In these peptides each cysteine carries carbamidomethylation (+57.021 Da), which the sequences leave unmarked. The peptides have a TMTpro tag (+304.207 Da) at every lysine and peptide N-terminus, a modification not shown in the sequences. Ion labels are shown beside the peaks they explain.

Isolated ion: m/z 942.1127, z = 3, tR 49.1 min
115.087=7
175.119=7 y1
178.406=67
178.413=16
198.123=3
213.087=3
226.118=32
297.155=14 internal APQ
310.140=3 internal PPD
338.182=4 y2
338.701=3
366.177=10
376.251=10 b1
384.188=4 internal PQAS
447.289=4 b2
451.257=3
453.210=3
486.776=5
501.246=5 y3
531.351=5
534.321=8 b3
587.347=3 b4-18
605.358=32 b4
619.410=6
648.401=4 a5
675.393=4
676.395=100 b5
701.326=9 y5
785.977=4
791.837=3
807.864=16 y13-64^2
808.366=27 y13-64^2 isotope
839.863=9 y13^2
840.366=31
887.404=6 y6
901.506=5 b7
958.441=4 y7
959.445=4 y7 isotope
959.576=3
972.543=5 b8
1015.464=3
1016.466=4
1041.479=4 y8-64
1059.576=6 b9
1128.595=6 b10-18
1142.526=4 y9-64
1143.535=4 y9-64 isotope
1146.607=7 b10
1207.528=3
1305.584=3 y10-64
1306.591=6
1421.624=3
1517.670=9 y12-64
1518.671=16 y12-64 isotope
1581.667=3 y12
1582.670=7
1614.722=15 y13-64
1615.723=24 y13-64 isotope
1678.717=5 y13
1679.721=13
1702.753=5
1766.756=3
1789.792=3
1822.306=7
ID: AASAAPQASSPPDYTM[Oxidation]AWAEYYR (98%)
Modifications: oxidation on M16 | Calculated mass: 2823.3135 Da | Share of listed intensity explained: 59% | Protein's organism: Homo sapiens | Order taken from the database: P6-Q7, P12-M16, A19-E20

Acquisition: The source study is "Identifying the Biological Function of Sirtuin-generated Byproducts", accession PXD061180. Organism of origin: Homo sapiens. The sample: strain: HCT116; material: cell lysate; extract: soluble fraction after 48-58 °C heat gradient; multiplexed treatments: water control, O-acetyl-ADP-ribose, ADP-ribose, nicotinamide, NAD, AMP (1 mM each). Cleaved with trypsin. MS instrument: Orbitrap Fusion Lumos | fragmentation: HCD.